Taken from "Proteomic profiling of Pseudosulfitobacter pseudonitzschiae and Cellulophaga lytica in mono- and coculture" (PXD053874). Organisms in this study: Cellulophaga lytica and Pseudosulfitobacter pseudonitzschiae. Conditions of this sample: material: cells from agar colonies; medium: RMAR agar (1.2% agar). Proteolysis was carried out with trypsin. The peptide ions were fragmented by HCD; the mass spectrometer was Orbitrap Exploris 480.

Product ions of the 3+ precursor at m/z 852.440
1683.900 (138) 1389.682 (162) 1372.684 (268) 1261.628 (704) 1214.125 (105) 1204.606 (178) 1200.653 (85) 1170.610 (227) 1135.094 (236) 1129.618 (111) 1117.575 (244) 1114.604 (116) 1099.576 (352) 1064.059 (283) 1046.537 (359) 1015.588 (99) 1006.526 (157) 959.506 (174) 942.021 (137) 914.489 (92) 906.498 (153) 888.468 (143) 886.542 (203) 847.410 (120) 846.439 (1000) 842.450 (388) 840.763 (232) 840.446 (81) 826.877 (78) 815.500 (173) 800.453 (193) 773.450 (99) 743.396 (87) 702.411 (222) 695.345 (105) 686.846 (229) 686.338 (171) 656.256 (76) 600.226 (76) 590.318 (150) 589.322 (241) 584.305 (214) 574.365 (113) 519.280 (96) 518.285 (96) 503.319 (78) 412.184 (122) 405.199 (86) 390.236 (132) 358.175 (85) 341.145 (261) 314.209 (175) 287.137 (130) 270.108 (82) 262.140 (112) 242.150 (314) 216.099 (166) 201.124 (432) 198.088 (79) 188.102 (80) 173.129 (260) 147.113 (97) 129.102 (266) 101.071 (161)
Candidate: QSAAADEAKPTLGDANEALQALKDK
Certainty: 99%
Runners-up: none in contention
PTMs: none | Formula: C107H179N31O41 | Matched intensity: 59% | Species: Cellulophaga lytica | Neutral mass: 2554.298 Da | Residues the ladder does not order: P10-T11, G13-D14
Marked peaks: 101.07: a1 | 129.10: y1-18 | 147.11: y1 | 188.10: a2 | 198.09: b2-18 | 216.10: b2 | 242.15: int. LQ | 262.14: y2 | 270.11: b3-17 | 287.14: b3 | 341.15: b4-17 | 358.18: b4 | 390.24: y3 | 412.18: b5-17 | 503.32: y4 | 574.37: y5 | 656.26: b7-17 | 686.85: y13^2+ | 702.41: y6 | 743.40: y14^2+ | 815.50: y7 | 826.88: b17-17^2+ | 842.45: y16^2+ | 846.44: parent-18^3+ | 886.54: y8 | 906.50: y17^2+ | 942.02: y18^2+ | 1006.53: y19^2+ | 1015.59: y9 | 1064.06: y20^2+ | 1099.58: y21^2+ | 1129.62: y10 | 1135.09: y22^2+ | 1170.61: y23^2+ | 1200.65: y11 | 1214.13: y24^2+ | 1372.68: y13 | 1683.90: y16